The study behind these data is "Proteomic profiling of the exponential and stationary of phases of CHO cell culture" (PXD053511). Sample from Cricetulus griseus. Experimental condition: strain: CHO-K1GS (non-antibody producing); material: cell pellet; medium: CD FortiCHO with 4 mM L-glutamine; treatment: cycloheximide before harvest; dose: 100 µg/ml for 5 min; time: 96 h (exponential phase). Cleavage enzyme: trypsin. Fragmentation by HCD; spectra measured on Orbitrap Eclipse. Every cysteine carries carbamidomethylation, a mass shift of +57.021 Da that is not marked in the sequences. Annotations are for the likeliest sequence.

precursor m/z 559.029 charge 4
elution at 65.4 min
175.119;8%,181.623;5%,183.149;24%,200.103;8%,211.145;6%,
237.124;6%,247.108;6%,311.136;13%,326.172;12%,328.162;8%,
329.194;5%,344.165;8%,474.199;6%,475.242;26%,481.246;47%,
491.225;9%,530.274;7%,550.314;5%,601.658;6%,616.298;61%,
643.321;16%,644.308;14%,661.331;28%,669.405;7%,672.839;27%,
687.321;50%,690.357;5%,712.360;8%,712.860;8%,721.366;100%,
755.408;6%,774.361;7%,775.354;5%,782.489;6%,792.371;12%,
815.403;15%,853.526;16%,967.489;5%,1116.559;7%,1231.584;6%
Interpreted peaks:
m/z 175.119: y(1) +R
m/z 475.242: y(3) +HY
m/z 687.321: y(5) +PD
m/z 344.165: y(5)^2+
m/z 530.274: y(8)^2+ +PFK
m/z 1116.559: y(9) +G
m/z 1231.584: y(10) +D
m/z 616.298: y(10)^2+
m/z 672.839: y(11)^2+ +I
m/z 721.366: y(12)^2+ +P
m/z 481.246: y(12)^3+
m/z 200.103: b(2) +QA
m/z 328.162: b(3) +Q
m/z 491.225: b(4) +Y
m/z 661.331: b(6) +LG
m/z 792.371: b(7) +M
m/z 712.360: y(12)-H2O^2+
m/z 311.136: b(3)-NH3
m/z 474.199: b(4)-NH3
m/z 643.321: b(6)-H2O
m/z 644.308: b(6)-NH3
m/z 774.361: b(7)-H2O
m/z 183.149: int. PI-CO
m/z 211.145: int. PI
m/z 326.172: int. PID
m/z 712.860: y(12)-H2O^2+ isotope
Candidates:
- QAQYLGMPIDGPFKPDHYR (prob. 0.99)
Chemical formula: C102H149N27O28S | Theoretical neutral mass: 2232.0786 Da | Share of listed intensity explained: 84% | Cleavages seen: 12 of 18 | Taxon: Cricetulus griseus | Precursor neutral mass: 2232.087 Da